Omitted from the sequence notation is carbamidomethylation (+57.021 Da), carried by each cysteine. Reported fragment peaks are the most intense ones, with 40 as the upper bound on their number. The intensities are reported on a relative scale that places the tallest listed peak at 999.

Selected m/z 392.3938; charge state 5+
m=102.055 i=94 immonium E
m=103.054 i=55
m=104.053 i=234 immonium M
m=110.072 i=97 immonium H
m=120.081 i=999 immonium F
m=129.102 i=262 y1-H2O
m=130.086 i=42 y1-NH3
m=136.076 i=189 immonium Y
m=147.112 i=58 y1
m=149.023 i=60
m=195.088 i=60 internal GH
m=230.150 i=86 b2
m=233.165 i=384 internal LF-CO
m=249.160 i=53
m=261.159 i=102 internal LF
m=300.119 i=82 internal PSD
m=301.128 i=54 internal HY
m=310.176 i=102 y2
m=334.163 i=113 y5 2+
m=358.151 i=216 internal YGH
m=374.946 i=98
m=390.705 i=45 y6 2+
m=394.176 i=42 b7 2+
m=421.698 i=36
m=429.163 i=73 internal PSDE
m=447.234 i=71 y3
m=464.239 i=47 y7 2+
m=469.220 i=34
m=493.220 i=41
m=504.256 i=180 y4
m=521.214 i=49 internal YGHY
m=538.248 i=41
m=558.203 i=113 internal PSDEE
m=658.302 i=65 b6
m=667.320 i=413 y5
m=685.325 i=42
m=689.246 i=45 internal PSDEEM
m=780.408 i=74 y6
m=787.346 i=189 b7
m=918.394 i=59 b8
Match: TKPSDEEMLFIYGHYK
Assignment confidence: 0.99
PTMs: none
Theoretical neutral mass: 1956.9292 Da
Precursor mass error: +1.8 ppm
Explained intensity: 91%
Bonds covered: 11 of 15
Source protein: Acyl-CoA-binding protein (DBI, P07108)
Residues the ladder does not order: T1-K2, P3-E6

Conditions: This sample is of Homo sapiens origin. Peptides were generated by digestion with trypsin. The method of fragmentation was HCD.